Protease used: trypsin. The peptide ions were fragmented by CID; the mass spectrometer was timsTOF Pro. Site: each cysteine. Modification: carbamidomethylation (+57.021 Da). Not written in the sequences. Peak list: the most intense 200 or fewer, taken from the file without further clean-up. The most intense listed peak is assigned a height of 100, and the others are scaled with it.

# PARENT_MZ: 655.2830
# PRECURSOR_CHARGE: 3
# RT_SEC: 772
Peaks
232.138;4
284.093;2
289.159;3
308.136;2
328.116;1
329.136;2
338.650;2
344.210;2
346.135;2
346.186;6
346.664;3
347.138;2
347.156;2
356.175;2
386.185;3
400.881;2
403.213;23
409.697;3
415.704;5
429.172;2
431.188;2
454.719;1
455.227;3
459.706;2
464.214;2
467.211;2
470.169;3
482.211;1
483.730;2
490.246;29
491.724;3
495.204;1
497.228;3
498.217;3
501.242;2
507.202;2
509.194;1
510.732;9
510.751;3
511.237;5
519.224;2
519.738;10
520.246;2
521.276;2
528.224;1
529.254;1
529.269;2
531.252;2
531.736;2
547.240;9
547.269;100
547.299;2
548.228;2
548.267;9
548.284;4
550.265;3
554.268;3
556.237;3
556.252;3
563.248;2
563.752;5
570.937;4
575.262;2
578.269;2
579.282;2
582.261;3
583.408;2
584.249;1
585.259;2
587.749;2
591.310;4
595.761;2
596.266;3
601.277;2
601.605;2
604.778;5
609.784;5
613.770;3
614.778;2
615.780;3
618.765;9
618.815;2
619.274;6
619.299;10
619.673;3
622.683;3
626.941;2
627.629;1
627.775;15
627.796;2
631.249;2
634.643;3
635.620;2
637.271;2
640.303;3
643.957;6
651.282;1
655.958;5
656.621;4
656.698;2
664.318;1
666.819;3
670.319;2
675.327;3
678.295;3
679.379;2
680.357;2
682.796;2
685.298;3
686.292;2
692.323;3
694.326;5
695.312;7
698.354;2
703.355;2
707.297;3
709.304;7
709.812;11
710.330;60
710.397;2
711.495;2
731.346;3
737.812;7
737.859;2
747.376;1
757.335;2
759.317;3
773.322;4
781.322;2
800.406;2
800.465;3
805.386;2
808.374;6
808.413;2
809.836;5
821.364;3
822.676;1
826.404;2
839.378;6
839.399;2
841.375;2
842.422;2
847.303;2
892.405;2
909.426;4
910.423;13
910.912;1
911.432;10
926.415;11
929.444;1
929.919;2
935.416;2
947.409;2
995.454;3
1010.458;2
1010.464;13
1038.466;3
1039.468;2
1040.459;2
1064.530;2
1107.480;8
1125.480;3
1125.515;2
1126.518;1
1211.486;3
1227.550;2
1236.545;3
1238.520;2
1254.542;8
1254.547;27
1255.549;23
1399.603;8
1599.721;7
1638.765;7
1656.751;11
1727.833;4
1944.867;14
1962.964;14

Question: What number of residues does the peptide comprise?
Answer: Length: 20 residues.

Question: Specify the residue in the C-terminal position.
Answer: Residue: arginine (R).

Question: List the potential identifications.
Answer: SGYGGRTETESEYGSGGGGR
Certainty: near certain, 99%

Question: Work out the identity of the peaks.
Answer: 232.138: y2+, 289.159: y3+, 346.186: y4+, 403.213: y5+, 490.246: y6+, 547.269: y7+, 710.330: y8+, 839.378: y9+, 926.415: y10+, 528.224: y11++, 1599.721: y16+, 1656.751: y17+, 910.423: y18++, 578.269: b6+, 808.374: b8+, 909.426: b9+, 1038.466: b10+, 519.738: b10++, 1125.480: b11+, 563.248: b11++, 1254.542: b12+, 627.775: b12++, 709.304: b13++, 737.812: b14++, 781.322: b15++, 809.836: b16++, 386.185: y5-NH3+, 529.254: y7-H2O+, 692.323: y8-H2O+, 346.664: y8-H2O++, 347.156: y8-NH3++, 821.364: y9-H2O+, 519.224: y11-H2O++, 685.298: y14-NH3++, 1638.765: y17-H2O+, 929.919: y19-H2O++, 892.405: b9-NH3+, 510.732: b10-H2O++, 1107.480: b11-H2O+, 1236.545: b12-H2O+, 618.765: b12-H2O++, 1399.603: b13-H2O+, 1010.464: a10+, 509.194: ESEY internal, 511.237: b10-H2O++ M+1, 548.267: y7+ M+1, 1039.468: b10+ M+1

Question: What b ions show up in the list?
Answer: b6, b8, b9, b10, b11, b12, b13, b14, b15 and b16.